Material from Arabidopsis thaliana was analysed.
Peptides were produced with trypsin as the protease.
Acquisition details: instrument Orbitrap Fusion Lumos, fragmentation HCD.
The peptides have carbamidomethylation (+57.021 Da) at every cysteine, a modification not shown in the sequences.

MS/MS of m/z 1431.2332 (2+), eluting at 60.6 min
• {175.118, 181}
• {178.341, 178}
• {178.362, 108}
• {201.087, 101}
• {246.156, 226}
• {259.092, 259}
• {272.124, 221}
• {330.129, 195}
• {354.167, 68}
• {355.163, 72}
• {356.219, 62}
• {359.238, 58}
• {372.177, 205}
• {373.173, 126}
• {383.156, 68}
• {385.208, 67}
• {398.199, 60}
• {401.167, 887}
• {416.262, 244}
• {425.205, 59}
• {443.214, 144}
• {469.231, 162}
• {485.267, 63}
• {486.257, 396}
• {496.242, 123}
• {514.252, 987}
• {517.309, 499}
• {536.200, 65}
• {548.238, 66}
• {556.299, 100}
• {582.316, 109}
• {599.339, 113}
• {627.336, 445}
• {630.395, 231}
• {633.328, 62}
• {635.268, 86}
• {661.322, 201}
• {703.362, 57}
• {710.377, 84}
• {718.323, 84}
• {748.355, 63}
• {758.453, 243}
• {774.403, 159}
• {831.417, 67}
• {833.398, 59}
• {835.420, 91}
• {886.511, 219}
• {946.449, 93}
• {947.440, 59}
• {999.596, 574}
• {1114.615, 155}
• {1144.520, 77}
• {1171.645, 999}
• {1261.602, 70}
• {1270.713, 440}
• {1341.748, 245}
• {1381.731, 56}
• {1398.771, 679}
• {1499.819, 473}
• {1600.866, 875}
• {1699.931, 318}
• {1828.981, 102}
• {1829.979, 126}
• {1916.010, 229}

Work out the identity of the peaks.
175.118 is y1, 246.156 is y2, 359.238 is y3, 416.262 is y4, 517.309 is y5, 630.395 is y6, 758.453 is y7, 886.511 is y8, 999.596 is y9, 1114.615 is y10, 1171.645 is y11, 1270.713 is y12, 1341.748 is y13, 1398.771 is y14, 1499.819 is y15, 1600.866 is y16, 1699.931 is y17, 1828.981 is y18, 1916.010 is y19, 272.124 is b3, 401.167 is b4, 514.252 is b5, 627.336 is b6, 774.403 is b7, 946.449 is b9, 1261.602 is b12, 383.156 is b4-18, 496.242 is b5-18, 1144.520 is b11-18, 373.173 is a4, 486.257 is a5, 599.339 is a6, 201.087 is int(AE), 259.092 is int(EE), 330.129 is int(AEE), 354.167 is int(EEI-18), 356.219 is int(EII), 372.177 is int(EEI), 385.208 is int(VGDL), 443.214 is int(AEEI), 1829.979 is y18 isotope

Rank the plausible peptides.
AAEEIIFGDSEVTTGAVGDLQQITGLAR
Reliability: 99%
Alternatives: none

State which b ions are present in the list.
b3, b4, b5, b6, b7, b9 and b12.

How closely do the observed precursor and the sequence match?
The theoretical value, m/z 1431.2300, yields a relative error of +2.2 ppm.

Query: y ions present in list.
y1, y2, y3, y4, y5, y6, y7, y8, y9, y10, y11, y12, y13, y14, y15, y16, y17, y18 and y19.